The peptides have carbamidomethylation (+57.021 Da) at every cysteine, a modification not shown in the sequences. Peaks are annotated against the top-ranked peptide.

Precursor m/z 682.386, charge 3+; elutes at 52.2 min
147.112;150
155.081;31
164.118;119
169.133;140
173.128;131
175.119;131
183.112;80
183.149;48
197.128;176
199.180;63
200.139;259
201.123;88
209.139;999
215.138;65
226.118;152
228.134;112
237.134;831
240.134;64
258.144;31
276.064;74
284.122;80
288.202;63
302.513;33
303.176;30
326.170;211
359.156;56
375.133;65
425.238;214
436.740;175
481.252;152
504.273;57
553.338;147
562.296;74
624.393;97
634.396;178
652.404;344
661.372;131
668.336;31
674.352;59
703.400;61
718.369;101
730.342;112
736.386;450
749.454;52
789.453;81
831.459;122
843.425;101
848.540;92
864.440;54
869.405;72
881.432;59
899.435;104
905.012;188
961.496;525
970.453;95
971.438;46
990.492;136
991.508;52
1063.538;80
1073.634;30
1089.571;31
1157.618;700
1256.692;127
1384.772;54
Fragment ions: {"y1 +K": 147.112, "y6": 736.386, "y7 +Q": 864.440, "y8 +P": 961.496, "y8^2": 481.252, "y10 +PV": 1157.618, "y11 +V": 1256.692, "y12 +K": 1384.772, "y16^2": 905.012, "b2 +HV": 237.134, "b5 +PVE": 562.296, "b6 +V": 661.372, "b7 +K": 789.453, "y2-18": 258.144, "y6-18": 718.369, "a2": 209.139, "internal VP-28": 169.133, "internal TV-28": 173.128, "internal TV-18": 183.112, "internal VP": 197.128, "internal TV": 201.123, "internal PQ": 226.118, "internal PVE": 326.170, "internal VPVE": 425.238, "internal PVEVKV": 652.404}
What it could be:
1. HVPVEVKVPVPQPYTVEK | 0.99
Formula: C96H153N23O26
Bonds covered: 9 of 17
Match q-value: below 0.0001
From protein: Uncharacterized protein (100122712, A0A7M6W8H2)
Residues whose order the peaks leave open: H1-V2, P3-E5, P9-V10, P13-E17

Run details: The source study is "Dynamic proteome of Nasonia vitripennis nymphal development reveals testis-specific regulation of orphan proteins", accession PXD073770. Sample species: Nasonia vitripennis. The digesting enzyme was trypsin. Mass spectrometer: Q Exactive HF.